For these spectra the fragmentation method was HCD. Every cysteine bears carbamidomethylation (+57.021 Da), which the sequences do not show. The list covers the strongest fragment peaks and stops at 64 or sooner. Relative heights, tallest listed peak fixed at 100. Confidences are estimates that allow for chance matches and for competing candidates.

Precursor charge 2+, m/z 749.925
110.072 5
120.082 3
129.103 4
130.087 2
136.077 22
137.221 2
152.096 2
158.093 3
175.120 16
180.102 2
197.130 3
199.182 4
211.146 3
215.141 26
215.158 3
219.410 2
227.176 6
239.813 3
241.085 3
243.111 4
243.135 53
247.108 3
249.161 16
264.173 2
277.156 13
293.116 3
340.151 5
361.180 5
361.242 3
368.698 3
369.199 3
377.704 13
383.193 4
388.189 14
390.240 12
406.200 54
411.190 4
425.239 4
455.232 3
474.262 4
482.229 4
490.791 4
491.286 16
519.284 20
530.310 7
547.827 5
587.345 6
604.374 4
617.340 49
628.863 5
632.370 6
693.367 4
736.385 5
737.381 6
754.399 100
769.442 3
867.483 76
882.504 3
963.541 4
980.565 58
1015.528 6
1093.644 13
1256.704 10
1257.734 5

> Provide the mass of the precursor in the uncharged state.
It is 1497.835 Da, since (m/z − 1.00728) × 2 gives that value.

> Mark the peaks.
{"imm(H)": 110.072, "imm(Y)": 136.077, "y1-NH3": 158.093, "y1": 175.120, "int. LL-CO": 199.182, "a2": 215.141, "int. LL": 227.176, "int. NQ": 243.111, "b2": 243.135, "int. YL-CO": 249.161, "int. YL": 277.156, "int. EY": 293.116, "y6-H2O++": 368.698, "y6++": 377.704, "b3-H2O": 388.189, "int. YLL": 390.240, "b3": 406.200, "y7-H2O++": 425.239, "y8++": 490.791, "a4": 491.286, "b4": 519.284, "y4": 530.310, "a5": 604.374, "y5": 617.340, "y10++": 628.863, "b5": 632.370, "y6-H2O": 736.385, "y6-NH3": 737.381, "y6": 754.399, "y7": 867.483, "b7": 882.504, "y8-NH3": 963.541, "y8": 980.565, "y9": 1093.644, "y10": 1256.704}

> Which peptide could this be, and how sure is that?
LEYLLLHSNQLR
Estimated confidence: high

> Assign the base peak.
m/z: 754.399 | Ion: y6 | Description: the last 6 residues (HSNQLR), charge 1+

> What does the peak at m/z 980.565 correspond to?
The peak at m/z 980.565 is y8: the last 8 residues (LLHSNQLR), charge 1+.